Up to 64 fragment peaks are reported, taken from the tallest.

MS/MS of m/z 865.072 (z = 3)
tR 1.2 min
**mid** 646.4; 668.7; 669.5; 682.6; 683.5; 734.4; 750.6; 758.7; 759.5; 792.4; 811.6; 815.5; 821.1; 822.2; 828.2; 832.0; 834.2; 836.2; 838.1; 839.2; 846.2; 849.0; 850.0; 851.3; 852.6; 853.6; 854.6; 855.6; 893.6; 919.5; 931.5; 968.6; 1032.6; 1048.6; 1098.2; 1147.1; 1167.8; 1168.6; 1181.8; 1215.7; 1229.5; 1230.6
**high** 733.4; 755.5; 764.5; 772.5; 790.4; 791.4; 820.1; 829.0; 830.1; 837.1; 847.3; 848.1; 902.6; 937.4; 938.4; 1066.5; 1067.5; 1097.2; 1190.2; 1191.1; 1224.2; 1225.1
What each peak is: 646.4 [y5+]; 733.4 [y6+]; 734.4 [y6+ isotope]; 764.5 [b12++]; 772.5 [y12++ or b7+]; 790.4 [y7+]; 791.4 [y7+ isotope]; 829.0 [b13++]; 902.6 [b14++]; 919.5 [y8-H2O+]; 937.4 [y8+]; 938.4 [y8+ isotope]; 968.6 [y15++]; 1032.6 [y16++ or b9-H2O+]; 1066.5 [y9+]; 1067.5 [y9+ isotope]; 1097.2 [y17++]; 1190.2 [y19++]; 1224.2 [b20++]; 1229.5 [y10+]; 1230.6 [y10+ isotope]
Sequence: TLSVEQNYDKWYEFGSEQEIK (secure)
Modified residues: none
Chemical formula: C117H169N27O40
Cleavages seen: 10 of 20
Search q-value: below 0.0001

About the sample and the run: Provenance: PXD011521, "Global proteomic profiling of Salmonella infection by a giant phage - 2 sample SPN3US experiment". The protein sample was treated with trypsin for digestion. Run on LTQ Orbitrap Velos. The fragment scans are low resolution (about ±0.5 m/z).